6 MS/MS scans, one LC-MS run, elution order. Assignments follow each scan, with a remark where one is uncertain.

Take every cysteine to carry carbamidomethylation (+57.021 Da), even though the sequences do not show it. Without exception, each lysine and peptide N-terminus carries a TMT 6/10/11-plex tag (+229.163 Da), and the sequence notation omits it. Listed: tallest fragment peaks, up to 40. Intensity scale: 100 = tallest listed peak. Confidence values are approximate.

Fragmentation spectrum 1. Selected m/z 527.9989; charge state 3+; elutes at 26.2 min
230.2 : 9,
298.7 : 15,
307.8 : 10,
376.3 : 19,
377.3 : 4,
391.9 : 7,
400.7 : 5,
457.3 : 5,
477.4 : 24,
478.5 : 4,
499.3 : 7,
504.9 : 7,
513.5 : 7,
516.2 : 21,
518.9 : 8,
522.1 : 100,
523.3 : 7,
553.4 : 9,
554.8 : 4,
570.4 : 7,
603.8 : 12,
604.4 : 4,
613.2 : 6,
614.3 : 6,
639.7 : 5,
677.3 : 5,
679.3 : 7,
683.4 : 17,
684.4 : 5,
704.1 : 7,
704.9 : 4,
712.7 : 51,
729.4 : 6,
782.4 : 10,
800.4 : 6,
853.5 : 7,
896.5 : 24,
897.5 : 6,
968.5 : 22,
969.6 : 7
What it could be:
  NILLVADHTK | 99%
Assignments: {"precursor-H2O+++": 522.1, "y2": 477.4, "b7": 968.5, "y1": 376.3, "b4": 683.4, "b9++": 603.8, "y3++": 307.8, "b5": 782.4, "b8++": 553.4, "b7 13C": 969.6, "b3": 570.4, "b6": 853.5, "y3": 614.3, "y4": 729.4, "y5": 800.4, "y5++": 400.7, "b2": 457.3, "b4 13C": 684.4, "y2 13C": 478.5, "y1 13C": 377.3}

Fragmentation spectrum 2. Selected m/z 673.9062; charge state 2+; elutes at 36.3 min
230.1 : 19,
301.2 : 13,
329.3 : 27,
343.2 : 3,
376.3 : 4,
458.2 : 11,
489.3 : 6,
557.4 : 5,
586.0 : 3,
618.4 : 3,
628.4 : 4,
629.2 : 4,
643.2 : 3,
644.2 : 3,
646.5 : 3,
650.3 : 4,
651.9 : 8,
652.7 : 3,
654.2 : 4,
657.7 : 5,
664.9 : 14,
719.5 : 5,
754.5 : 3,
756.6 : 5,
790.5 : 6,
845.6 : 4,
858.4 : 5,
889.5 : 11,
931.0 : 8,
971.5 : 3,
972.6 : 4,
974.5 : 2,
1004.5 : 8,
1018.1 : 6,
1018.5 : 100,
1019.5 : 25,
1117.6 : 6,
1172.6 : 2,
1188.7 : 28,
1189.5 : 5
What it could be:
  VPGTIGFATVR | 98%
Assignments: {"y10": 1018.5, "b1": 329.3, "y10 13C": 1019.5, "precursor-H2O++": 664.9, "a1": 301.2, "b8": 972.6, "y6": 650.3, "b6": 754.5, "b10": 1172.6}

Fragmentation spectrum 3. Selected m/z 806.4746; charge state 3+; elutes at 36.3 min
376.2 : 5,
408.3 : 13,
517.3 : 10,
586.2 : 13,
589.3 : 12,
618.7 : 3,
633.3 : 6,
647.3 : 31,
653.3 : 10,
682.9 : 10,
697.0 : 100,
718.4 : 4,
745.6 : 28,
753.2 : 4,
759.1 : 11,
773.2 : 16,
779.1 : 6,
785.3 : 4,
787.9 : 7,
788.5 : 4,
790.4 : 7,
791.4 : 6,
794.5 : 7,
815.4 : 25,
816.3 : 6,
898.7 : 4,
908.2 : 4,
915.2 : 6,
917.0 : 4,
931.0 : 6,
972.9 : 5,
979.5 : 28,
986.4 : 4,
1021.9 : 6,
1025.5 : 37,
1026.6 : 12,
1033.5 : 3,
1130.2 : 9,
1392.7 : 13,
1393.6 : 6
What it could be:
  TDKETPYVPIPEGGVK | 99%
Assignments: {"b8++": 697.0, "y8": 1025.5, "b7++": 647.3, "b9++": 745.6, "y6": 815.4, "b8": 1392.7, "y6++": 408.3, "y4": 589.3, "y8 13C": 1026.6, "b5++": 517.3, "b12++": 915.2, "y6 13C": 816.3, "b8 13C": 1393.6, "y1": 376.2, "y5": 718.4, "b5": 1033.5}

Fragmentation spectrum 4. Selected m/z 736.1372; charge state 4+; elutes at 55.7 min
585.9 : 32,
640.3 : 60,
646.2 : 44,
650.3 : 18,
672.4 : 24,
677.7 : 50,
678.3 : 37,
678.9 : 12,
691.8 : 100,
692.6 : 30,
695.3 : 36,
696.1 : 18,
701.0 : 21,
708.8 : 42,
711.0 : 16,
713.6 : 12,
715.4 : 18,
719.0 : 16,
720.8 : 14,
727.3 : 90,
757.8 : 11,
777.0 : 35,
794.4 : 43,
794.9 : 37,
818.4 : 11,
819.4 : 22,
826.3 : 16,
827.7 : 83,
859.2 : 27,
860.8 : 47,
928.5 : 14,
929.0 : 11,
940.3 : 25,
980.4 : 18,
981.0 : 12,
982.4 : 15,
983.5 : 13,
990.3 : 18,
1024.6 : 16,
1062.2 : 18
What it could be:
  NAGAEFYDQEVVVDKDQLVTSR | 90%
Assignments: {"b11++": 727.3, "y12++": 794.4, "b12++": 777.0, "y13++": 859.2, "b5": 672.4, "b6": 819.4, "y15++": 980.4, "y16++": 1062.2, "b13++": 826.3, "b7": 982.4, "y7": 818.4}

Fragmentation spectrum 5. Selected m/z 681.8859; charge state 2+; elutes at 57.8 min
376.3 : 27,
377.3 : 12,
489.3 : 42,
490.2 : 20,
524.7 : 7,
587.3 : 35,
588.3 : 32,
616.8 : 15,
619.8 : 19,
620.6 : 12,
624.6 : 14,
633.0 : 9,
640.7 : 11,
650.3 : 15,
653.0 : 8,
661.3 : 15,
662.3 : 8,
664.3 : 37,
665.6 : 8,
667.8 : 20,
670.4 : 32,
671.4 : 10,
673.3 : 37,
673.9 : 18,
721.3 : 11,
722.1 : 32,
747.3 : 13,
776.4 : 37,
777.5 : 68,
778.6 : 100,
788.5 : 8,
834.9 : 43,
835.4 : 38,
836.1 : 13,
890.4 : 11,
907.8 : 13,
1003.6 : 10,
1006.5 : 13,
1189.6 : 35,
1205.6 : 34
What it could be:
  QGFVDLLADR | 60%
Assignments: {"precursor-H2O++": 673.3, "b5": 776.4, "y5": 587.3, "b4": 661.3, "b4 13C": 662.3}

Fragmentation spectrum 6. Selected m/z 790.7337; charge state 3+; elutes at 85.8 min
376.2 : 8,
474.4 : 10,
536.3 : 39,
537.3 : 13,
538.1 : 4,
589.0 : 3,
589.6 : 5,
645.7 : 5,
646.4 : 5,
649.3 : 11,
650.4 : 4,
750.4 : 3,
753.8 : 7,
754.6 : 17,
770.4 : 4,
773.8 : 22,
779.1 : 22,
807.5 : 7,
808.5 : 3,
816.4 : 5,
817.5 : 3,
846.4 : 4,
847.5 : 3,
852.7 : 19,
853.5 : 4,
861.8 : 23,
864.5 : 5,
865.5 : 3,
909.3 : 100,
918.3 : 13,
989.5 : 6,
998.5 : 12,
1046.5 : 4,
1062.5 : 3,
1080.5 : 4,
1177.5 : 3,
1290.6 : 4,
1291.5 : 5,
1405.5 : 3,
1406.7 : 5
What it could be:
  DCVLVDDMIDTGGTLCK | 99%
Assignments: {"b15-H2O++": 909.3, "y2": 536.3, "b14++": 861.8, "b12-H2O++ or b12-NH3++": 773.8, "b14-H2O++": 852.7, "b15++": 918.3, "y2 13C": 537.3, "y3": 649.3, "y7-H2O++": 474.4, "y1": 376.2, "b11++": 753.8, "y5": 807.5, "b5": 816.4, "b9++": 645.7, "y6": 864.5, "y8": 1080.5, "y3 13C": 650.4, "y6-H2O": 846.4, "b9": 1290.6, "b7": 1046.5, "y8-H2O": 1062.5, "b8": 1177.5, "b10": 1405.5, "y4": 750.4, "y5 13C": 808.5, "y6 13C": 865.5, "b5 13C": 817.5}

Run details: The sample originates from Escherichia coli. Experimental condition: strain: DH5-alpha; material: cell lysate digest; medium: LB broth. Peptides were generated by digestion with trypsin. Mass spectrometer: Orbitrap Fusion. Fragmentation method: CID. Fragment masses are of low resolution, good to about 0.5 m/z.